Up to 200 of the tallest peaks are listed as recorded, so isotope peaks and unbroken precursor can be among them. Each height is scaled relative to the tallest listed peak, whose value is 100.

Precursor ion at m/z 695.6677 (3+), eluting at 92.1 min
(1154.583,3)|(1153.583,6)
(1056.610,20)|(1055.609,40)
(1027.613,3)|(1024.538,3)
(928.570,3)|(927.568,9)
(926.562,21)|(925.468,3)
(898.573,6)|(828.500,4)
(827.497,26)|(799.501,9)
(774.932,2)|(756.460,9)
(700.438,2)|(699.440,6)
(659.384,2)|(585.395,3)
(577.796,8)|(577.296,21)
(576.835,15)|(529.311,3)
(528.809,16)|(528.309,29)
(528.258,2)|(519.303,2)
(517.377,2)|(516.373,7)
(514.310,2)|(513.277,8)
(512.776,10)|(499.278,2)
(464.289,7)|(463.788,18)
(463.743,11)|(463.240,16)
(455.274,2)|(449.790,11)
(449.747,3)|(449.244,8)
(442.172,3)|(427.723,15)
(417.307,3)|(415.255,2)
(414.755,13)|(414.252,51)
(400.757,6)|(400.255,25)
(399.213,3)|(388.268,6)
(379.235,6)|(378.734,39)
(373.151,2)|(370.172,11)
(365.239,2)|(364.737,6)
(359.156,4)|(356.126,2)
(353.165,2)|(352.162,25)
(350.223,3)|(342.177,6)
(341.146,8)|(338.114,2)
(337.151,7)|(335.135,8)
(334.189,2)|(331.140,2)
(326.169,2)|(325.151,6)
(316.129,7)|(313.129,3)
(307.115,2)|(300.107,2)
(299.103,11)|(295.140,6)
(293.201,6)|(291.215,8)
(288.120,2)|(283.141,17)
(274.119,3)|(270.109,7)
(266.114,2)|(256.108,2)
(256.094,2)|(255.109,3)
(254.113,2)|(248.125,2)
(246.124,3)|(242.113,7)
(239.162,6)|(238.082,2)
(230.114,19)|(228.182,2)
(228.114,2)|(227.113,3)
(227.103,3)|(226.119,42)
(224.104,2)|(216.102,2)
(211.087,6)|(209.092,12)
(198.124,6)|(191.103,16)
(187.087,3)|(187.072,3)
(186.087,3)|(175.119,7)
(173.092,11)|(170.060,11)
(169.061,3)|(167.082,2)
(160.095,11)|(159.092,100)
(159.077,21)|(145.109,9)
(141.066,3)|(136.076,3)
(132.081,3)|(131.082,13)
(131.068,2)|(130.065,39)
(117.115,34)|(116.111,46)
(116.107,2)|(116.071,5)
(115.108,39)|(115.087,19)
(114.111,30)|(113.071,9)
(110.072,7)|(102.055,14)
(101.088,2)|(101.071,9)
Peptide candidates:
#1 (+144.10)-K(+144.10)VS(+79.97)NGAVEPQGSWEGTA - confident
Modified residues: an iTRAQ 4-plex tag on the N-terminus, an iTRAQ 4-plex tag on K1 and phosphorylation on S3 | Formula: C81[13C]6H138N23[15N]2O32P | Calculated mass: 2083.9819 Da | Cleavages seen: 9 of 16 | Measured neutral mass: 2083.981 Da
Assignments:
m/z 191.103: y2
m/z 248.125: y3
m/z 417.307: b1
m/z 516.373: b2
m/z 399.213: b4^2
m/z 427.723: b5^2
m/z 925.468: b6
m/z 463.240: b6^2
m/z 1024.538: b7
m/z 512.776: b7^2
m/z 1153.583: b8
m/z 577.296: b8^2
m/z 173.092: y2-H2O
m/z 230.114: y3-H2O
m/z 359.156: y4-H2O
m/z 585.395: b3-H3PO4
m/z 293.201: b3-H3PO4^2
m/z 699.440: b4-H3PO4
m/z 350.223: b4-H3PO4^2
m/z 756.460: b5-H3PO4
m/z 378.734: b5-H3PO4^2
m/z 827.497: b6-H3PO4
m/z 414.252: b6-H3PO4^2
m/z 926.562: b7-H3PO4
m/z 463.788: b7-H3PO4^2
m/z 1055.609: b8-H3PO4
m/z 528.309: b8-H3PO4^2
m/z 576.835: b9-H3PO4^2
m/z 131.082: internal GT-CO
m/z 141.066: internal GT-H2O
m/z 159.077: internal GT
m/z 169.061: internal EG-H2O
m/z 186.087: internal QG
m/z 187.072: internal EG
m/z 198.124: internal PQ-CO
m/z 209.092: internal EP-H2O
m/z 226.119: internal PQ
m/z 227.103: internal EP
m/z 246.124: internal SW-CO
m/z 256.108: internal SW-H2O
m/z 270.109: internal EGT-H2O
m/z 274.119: internal SW
m/z 283.141: internal PQG
m/z 288.120: internal EGT
m/z 313.129: internal GSW-H2O
m/z 316.129: internal WE
m/z 326.169: internal VEP
m/z 331.140: internal GSW
m/z 342.177: internal NGAV
m/z 370.172: internal PQGS
m/z 373.151: internal WEG
m/z 101.071: immonium Q
m/z 102.055: immonium E
m/z 159.092: immonium W
m/z 145.109: tag ion
m/z 114.111: reporter ion
m/z 115.108: reporter ion
m/z 116.107: reporter ion
m/z 116.111: reporter ion
m/z 117.115: reporter ion
m/z 160.095: immonium W isotope
m/z 379.235: b5-H3PO4^2 isotope
m/z 414.755: b6-H3PO4^2 isotope
m/z 415.255: b6-H3PO4^2 2nd isotope
m/z 463.743: b6^2 isotope
m/z 464.289: b7-H3PO4^2 isotope
m/z 513.277: b7^2 isotope
m/z 517.377: b2 isotope
m/z 528.809: b8-H3PO4^2 isotope
m/z 529.311: b8-H3PO4^2 2nd isotope
m/z 577.796: b8^2 isotope
m/z 700.438: b4-H3PO4 isotope
m/z 828.500: b6-H3PO4 isotope
m/z 927.568: b7-H3PO4 isotope
m/z 928.570: b7-H3PO4 2nd isotope
m/z 1056.610: b8-H3PO4 isotope
m/z 1154.583: b8 isotope

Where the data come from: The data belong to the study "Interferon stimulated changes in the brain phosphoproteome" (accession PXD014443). Derived from Mus musculus. The sample: material: primary astrocytes; extract: singly phosphorylated peptides; fraction: 2. Protein digestion was performed with trypsin. Data were collected on Q Exactive.